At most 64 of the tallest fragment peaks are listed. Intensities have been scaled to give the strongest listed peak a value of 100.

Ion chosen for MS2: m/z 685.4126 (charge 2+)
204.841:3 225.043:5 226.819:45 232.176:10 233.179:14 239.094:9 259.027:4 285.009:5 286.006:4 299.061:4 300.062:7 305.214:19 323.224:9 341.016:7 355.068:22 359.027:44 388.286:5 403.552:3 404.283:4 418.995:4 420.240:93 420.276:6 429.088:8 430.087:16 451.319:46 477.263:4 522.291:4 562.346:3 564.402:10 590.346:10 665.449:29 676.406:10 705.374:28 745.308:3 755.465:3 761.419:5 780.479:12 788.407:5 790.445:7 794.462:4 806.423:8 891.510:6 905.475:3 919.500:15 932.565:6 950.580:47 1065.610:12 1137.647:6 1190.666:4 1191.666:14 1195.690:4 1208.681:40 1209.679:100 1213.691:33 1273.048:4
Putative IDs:
#1 [TMTpro]-N[Deamidated]GIDTLK[TMTpro] (almost certain, 99%)
Calculated mass: 1368.8110 Da | Precursor mass error: -0.2 ppm | Backbone bonds with an ion: 6 of 6 | Precursor neutral mass: 1368.811 Da | Residues whose order the peaks leave open: none
Labelled peaks:
204.841 3 ?
225.043 5 ?
226.819 45 ?
232.176 10 ?
233.179 14 ?
239.094 9 ?
259.027 4 ?
285.009 5 ?
286.006 4 ?
299.061 4 ?
300.062 7 ?
305.214 19 tag ion
323.224 9 ?
341.016 7 ?
355.068 22 ?
359.027 44 ?
388.286 5 ?
403.552 3 ?
404.283 4 ?
418.995 4 ?
420.240 93 b1
420.276 6 ?
429.088 8 ?
430.087 16 ?
451.319 46 y1
477.263 4 b2
522.291 4 ?
562.346 3 a3
564.402 10 y2
590.346 10 b3
665.449 29 y3
676.406 10 prec-H2O++
705.374 28 b4
745.308 3 ?
755.465 3 ?
761.419 5 ?
780.479 12 y4
788.407 5 b5-H2O
790.445 7 ?
794.462 4 ?
806.423 8 b5
891.510 6 a6
905.475 3 ?
919.500 15 b6
932.565 6 y6-H2O
950.580 47 y6
1065.610 12 ?
1137.647 6 ?
1190.666 4 ?
1191.666 14 ?
1195.690 4 ?
1208.681 40 ?
1209.679 100 ?
1213.691 33 ?
1273.048 4 ?

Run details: The peptides result from digestion with trypsin. Run on Orbitrap Fusion Lumos.